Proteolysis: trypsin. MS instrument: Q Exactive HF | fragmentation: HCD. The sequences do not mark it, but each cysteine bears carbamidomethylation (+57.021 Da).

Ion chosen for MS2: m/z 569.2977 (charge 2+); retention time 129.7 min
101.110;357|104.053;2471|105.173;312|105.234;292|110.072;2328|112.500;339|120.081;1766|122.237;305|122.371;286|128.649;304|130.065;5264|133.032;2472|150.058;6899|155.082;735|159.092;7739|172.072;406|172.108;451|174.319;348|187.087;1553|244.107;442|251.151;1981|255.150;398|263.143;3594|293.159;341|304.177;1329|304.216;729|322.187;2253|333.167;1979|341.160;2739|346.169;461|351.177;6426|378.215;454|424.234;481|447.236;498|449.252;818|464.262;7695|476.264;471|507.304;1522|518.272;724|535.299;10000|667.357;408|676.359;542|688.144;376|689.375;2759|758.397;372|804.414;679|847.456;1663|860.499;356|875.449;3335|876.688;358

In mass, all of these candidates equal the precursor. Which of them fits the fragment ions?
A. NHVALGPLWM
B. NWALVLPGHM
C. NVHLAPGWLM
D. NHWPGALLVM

Chosen: C (NVHLAPGWLM).

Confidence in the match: 99%
Fragment annotation: {"104.053": "imm M", "110.072": "imm H", "150.058": "y1", "155.082": "PG internal", "159.092": "imm W", "244.107": "GW internal", "251.151": "HL internal", "263.143": "y2", "322.187": "HLA internal", "333.167": "b3-H2O", "341.160": "PGW internal", "351.177": "b3", "447.236": "b4-NH3", "464.262": "b4", "507.304": "a5", "518.272": "b5-NH3", "535.299": "b5", "689.375": "b7", "847.456": "a8", "875.449": "b8"}